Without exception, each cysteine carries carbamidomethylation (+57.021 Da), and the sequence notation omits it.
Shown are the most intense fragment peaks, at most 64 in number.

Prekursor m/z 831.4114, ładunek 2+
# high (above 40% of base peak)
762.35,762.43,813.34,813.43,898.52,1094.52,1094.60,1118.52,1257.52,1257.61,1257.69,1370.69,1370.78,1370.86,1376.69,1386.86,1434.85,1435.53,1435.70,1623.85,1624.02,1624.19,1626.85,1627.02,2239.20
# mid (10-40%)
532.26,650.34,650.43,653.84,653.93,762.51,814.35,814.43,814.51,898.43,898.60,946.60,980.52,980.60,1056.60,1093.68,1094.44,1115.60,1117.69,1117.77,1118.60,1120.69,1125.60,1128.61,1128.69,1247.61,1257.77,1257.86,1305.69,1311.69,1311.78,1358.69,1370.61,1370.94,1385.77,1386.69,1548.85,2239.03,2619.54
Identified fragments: 650.34: y5; 980.60: y8; 1094.52: y9; 1125.60: b9; 1257.61: y10; 1370.78: y11
Proposed peptides:
  YQIYNSNEILYNK, probability 0.85
PTMs: none; Formula: C76H112N18O24; Theoretical neutral mass: 1660.8097 Da; Precursor mass error: -0.9 ppm; Share of listed intensity explained: 12%; Bonds covered: 6 of 12; Order not shown by the fragments: Y1-Q2, S6-E8, L10-K13

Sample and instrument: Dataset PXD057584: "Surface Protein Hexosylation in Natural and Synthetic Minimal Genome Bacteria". The study's record names Mycoplasmoides genitalium G37 and Mycoplasma mycoides subsp. capri str. GM12. Peptides were produced with trypsin as the protease. Data acquired on LTQ Orbitrap Velos Pro. Fragment masses are of low resolution, good to about 0.5 m/z.